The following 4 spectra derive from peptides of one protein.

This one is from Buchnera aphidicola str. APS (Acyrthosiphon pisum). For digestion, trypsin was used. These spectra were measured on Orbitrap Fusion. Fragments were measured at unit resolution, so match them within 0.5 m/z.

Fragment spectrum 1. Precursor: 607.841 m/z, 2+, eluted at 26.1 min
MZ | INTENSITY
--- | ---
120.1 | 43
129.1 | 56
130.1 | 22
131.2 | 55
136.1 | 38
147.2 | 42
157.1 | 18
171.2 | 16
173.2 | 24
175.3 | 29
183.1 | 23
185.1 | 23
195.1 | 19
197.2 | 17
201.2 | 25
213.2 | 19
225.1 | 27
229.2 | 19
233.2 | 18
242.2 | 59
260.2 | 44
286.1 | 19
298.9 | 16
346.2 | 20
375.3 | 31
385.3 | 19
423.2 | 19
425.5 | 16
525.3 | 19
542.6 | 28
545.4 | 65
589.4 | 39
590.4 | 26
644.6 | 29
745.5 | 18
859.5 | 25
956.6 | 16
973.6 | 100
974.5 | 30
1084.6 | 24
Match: LQNNTVGLDLK
Probability correct: 0.99
Could also be: none close
Peak assignments: 129.1: y1-H2O, 147.2: y1, 225.1: b2-NH3, 242.2: b2, 260.2: y2, 375.3: y3, 545.4: y5, 644.6: y6, 745.5: y7, 859.5: y8, 956.6: y9-NH3, 973.6: y9, 974.5: y9+i, 1084.6: y10-NH3

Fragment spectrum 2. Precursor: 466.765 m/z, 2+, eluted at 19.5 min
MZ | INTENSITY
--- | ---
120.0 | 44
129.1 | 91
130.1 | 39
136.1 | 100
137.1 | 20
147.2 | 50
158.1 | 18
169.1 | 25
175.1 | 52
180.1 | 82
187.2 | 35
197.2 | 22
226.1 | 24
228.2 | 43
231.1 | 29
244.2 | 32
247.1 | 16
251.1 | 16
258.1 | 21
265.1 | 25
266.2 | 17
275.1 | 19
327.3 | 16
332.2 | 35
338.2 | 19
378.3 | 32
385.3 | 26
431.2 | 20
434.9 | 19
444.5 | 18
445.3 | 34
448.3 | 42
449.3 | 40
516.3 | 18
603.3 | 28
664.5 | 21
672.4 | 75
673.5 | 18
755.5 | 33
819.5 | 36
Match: IM[Oxidation]GGILGQK
Probability correct: 0.99
Could also be: none close
Peak assignments: 129.1: y1-H2O, 147.2: y1, 258.1: y2-NH3, 275.1: y2, 332.2: y3, 445.3: y4, 672.4: y7, 673.5: y7+i, 819.5: y8

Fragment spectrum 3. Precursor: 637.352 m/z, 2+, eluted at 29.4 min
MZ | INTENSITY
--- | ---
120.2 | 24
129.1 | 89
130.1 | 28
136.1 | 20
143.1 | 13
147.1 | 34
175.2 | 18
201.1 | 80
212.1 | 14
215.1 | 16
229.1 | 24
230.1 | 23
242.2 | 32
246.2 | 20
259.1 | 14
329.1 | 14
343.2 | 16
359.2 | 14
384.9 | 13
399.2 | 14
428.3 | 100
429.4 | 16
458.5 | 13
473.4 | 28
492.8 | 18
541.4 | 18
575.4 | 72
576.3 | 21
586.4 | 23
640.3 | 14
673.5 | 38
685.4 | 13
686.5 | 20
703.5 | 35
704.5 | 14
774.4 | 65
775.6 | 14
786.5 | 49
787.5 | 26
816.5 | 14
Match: [Gln->pyro-Glu]-QFTKPAC[Carbamidomethyl]VIVK
Probability correct: 0.99
Could also be: none close
Peak assignments: 120.2: Imm-F, 129.1: y1-H2O, 147.1: y1, 229.1: y2-NH3, 242.2: b2-NH3, 246.2: y2, 259.1: b2, 343.2: b3-NH3, 359.2: y3, 786.5: y7, 787.5: y7+i, 816.5: b7

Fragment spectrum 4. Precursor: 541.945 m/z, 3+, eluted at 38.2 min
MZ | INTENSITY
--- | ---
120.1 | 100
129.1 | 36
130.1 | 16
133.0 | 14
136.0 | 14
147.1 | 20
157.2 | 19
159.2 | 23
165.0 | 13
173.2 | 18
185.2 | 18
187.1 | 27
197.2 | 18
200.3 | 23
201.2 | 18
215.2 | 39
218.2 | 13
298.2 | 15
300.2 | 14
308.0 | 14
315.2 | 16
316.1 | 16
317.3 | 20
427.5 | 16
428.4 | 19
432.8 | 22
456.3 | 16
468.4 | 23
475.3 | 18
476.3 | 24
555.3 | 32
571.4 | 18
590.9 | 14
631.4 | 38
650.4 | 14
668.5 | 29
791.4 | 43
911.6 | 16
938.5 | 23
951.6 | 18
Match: ELKDSIFC[Carbamidomethyl]WQVAK
Probability correct: 0.99
Could also be: none close
Peak assignments: 120.1: Imm-F, 129.1: y1-H2O, 147.1: y1, 200.3: y2-H2O, 215.2: a2, 218.2: y2, 300.2: y3-NH3, 317.3: y3, 468.4: b4-H2O, 555.3: b5-H2O, 631.4: y5, 791.4: y6, 938.5: y7

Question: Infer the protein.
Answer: Bifunctional purine biosynthesis protein PurH (purH, P57143).

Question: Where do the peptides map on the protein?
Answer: IMGGILGQK (75-83), QFTKPACVIVK (273-283), LQNNTVGLDLK (366-376), ELKDSIFCWQVAK (409-421).

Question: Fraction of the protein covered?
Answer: 44 of its 525 residues (8%).